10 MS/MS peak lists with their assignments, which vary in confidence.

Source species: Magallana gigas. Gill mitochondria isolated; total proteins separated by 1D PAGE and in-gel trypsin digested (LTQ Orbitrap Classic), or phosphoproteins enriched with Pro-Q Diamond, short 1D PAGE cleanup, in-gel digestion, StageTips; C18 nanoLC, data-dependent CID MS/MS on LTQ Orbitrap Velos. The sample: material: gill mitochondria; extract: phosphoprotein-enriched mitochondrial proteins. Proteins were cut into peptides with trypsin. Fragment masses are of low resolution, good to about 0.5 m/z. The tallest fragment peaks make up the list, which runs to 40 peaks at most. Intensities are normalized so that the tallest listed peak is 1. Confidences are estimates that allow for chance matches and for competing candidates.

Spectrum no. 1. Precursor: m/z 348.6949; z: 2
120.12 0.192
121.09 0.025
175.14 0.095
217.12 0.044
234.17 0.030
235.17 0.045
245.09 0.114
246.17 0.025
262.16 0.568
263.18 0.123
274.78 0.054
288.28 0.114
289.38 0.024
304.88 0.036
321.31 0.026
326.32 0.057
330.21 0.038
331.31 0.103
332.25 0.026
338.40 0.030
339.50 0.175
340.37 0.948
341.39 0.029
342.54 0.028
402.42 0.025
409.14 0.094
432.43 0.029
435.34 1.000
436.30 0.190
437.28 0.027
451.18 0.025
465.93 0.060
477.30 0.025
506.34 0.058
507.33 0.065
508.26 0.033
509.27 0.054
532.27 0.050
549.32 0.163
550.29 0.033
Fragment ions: no ion series assigned
Candidate: not identified

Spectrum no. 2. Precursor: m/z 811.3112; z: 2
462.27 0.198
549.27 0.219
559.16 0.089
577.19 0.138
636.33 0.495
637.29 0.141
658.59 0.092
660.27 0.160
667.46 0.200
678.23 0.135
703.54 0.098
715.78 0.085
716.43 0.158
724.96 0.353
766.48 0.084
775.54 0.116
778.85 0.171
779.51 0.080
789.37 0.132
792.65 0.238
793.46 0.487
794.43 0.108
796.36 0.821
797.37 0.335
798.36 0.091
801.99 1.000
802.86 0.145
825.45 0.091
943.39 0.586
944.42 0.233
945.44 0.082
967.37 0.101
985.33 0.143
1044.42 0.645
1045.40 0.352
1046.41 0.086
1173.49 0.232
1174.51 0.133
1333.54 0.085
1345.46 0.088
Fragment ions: no ion series assigned
Candidate: unknown

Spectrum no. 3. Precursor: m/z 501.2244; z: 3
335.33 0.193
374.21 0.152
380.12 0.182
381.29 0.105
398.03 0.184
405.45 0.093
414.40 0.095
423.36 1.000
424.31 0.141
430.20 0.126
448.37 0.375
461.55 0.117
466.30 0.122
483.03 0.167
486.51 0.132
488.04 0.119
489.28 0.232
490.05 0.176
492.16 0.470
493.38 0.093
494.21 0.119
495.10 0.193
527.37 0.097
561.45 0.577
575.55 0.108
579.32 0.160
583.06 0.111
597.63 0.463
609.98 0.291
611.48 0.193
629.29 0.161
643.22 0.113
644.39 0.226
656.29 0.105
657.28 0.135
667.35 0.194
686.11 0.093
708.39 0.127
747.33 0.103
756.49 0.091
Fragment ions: no ion series assigned
Candidate: no reliable match

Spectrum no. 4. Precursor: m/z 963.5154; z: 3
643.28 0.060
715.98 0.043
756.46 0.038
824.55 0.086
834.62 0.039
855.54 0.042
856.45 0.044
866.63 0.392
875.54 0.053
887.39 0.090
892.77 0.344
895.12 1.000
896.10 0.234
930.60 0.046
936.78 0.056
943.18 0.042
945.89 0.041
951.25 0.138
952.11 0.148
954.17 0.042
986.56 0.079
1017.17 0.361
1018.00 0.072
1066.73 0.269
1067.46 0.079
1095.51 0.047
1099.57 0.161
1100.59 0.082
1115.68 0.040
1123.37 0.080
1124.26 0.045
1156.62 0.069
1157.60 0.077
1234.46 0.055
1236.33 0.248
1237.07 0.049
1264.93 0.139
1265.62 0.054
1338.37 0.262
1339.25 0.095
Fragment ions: no ion series assigned
Candidate: unknown

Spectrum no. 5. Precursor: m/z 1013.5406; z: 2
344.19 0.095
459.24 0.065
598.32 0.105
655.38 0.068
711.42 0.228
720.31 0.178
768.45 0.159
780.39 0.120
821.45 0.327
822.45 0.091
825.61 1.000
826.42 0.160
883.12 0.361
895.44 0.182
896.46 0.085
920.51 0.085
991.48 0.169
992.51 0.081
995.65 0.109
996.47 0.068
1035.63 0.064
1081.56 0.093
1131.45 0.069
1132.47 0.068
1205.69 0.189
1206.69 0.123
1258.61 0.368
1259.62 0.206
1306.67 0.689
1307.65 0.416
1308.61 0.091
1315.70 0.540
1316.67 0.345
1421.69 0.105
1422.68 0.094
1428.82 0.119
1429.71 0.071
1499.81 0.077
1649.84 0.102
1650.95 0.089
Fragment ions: no ion series assigned
Candidate: unknown

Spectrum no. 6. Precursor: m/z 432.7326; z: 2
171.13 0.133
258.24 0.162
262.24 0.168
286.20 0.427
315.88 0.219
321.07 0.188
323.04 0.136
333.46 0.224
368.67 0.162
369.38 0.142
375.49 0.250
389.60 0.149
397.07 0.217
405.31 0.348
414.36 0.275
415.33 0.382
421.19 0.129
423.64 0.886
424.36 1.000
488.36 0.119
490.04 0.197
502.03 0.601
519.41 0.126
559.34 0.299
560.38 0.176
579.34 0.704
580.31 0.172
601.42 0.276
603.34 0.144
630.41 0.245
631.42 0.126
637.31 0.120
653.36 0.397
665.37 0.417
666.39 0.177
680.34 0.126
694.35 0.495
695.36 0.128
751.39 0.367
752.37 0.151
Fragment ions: 171.13 (b2), 258.24 (a3), 262.24 (y2), 286.20 (b3), 423.64 (precursor-18(2+)), 579.34 (y5), 580.31 (y5 isotope), 603.34 (b6), 694.35 (y6), 695.36 (y6 isotope), 751.39 (y7), 752.37 (y7 isotope)
Candidate: LGDFGLSR (likely, 75%)

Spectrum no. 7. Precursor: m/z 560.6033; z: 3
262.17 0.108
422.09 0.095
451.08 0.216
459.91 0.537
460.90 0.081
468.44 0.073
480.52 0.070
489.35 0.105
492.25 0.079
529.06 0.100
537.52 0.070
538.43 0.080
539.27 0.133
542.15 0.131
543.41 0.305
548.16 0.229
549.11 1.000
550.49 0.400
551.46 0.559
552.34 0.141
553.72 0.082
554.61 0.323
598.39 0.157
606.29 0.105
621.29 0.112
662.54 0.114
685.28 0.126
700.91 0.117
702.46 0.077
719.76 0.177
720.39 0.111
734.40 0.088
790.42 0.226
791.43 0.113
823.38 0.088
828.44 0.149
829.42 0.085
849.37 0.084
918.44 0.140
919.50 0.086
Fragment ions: 262.17 (y2), 489.35 (y8(2+)), 492.25 (y4), 537.52 (b9(2+)), 539.27 (b5-17), 554.61 (precursor-18(3+)), 598.39 (y10(2+)), 606.29 (y5), 662.54 (y11(2+)), 685.28 (b6-18), 700.91 (b12-18(2+)), 719.76 (y12(2+)), 849.37 (y7)
Candidate: QLDQAFKNENTESR (confident, 98%)

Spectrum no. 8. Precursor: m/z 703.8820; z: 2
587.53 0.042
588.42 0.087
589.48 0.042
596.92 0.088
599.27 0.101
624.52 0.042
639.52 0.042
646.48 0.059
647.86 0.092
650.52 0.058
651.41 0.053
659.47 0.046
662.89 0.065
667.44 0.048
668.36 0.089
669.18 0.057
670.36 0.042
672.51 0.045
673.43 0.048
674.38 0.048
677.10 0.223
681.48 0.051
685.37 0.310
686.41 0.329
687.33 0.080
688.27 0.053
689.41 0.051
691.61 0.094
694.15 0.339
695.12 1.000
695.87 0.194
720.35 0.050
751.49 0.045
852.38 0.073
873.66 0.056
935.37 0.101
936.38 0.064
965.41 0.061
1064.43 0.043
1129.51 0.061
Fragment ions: 695.12 (precursor-18(2+)), 695.87 (precursor-17(2+)), 852.38 (y7), 965.41 (y8), 1064.43 (y9)
Candidate: QTLVLTTEMKDK (probable, 95%)

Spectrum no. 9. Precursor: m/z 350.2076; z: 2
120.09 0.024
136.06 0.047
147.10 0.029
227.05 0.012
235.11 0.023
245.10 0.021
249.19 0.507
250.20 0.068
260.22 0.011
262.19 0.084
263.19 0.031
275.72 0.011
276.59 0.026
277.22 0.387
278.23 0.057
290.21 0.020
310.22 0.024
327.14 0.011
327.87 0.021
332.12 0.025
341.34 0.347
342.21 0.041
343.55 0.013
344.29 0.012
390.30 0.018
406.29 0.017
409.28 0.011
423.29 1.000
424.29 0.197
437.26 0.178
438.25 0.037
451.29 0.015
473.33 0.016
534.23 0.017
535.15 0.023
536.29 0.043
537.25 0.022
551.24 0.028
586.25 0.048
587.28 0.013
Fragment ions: no ion series assigned
Candidate: no peptide assigned

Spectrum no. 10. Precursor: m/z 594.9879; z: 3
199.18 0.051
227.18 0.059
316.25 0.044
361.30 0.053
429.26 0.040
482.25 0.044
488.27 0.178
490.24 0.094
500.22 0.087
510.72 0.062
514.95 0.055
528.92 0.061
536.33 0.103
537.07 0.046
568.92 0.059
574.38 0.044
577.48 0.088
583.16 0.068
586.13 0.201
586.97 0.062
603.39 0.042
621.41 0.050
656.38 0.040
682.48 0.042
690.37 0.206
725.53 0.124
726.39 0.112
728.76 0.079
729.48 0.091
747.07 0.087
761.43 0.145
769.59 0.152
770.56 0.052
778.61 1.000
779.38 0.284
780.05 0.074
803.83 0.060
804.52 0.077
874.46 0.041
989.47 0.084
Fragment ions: no ion series assigned
Candidate: none found